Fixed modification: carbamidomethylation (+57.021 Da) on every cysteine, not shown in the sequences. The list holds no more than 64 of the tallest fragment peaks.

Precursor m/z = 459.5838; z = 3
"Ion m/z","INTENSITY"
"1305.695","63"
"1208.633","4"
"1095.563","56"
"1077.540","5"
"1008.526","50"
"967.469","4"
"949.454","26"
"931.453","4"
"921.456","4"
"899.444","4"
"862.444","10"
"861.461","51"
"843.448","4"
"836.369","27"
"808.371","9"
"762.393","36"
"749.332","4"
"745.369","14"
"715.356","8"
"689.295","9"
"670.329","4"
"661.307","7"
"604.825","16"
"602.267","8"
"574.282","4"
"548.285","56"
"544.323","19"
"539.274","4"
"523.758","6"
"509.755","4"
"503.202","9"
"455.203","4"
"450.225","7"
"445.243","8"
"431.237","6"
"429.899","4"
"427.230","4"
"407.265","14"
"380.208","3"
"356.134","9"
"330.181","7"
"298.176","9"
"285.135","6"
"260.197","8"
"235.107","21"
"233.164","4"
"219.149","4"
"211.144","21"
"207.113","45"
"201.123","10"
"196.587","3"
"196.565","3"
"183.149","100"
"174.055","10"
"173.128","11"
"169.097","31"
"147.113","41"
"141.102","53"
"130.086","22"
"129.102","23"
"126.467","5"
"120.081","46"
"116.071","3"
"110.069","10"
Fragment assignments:
  147.11 y1
  260.20 y2
  407.27 y3
  544.32 y4
  762.39 y5
  861.46 y6
  431.24 y6(2+)
  1008.53 y7
  1095.56 y8
  548.29 y8(2+)
  604.83 y9(2+)
  1305.70 y10
  169.10 b2
  129.10 y1-H2O
  130.09 y1-NH3
  745.37 y5-NH3
  539.27 y8-H2O(2+)
  141.10 a2
  173.13 int. IS-CO
  183.15 int. PI-CO
  201.12 int. IS
  207.11 int. SF-CO
  211.14 int. PI
  235.11 int. SF
  285.14 int. HF
  298.18 int. PIS
  356.13 int. W[Dioxidation]H
  445.24 int. PISF
  455.20 int. VW[Dioxidation]H
  503.20 int. W[Dioxidation]HF
  110.07 immonium H
  120.08 immonium F
First choice: APISFVW[Dioxidation]HFIK
Chance of being right: 90%
Mods: dioxidation on W7 | Molecular formula: C69H97N15O15 | Explained intensity: 80% | Backbone bonds with an ion: 10 of 10 | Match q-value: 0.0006 | Source protein: Bet v1-like protein (SMACR_00808, A0A8S8ZYQ9) | Position in protein: 22-32 | Taxon: Sordaria macrospora | Precursor neutral mass: 1375.730 Da | Residues the ladder does not order: none

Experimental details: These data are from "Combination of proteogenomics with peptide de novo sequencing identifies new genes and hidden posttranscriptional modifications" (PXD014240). The sample under study is from Sordaria macrospora. Recorded for this sample: strain: R19027 (wild type); genotype: wild type; genome: PRJNA391581; material: mycelium; time: 7 days; medium: BMM liquid medium; method: trypsin digestion, pH 8. Cleaved with trypsin.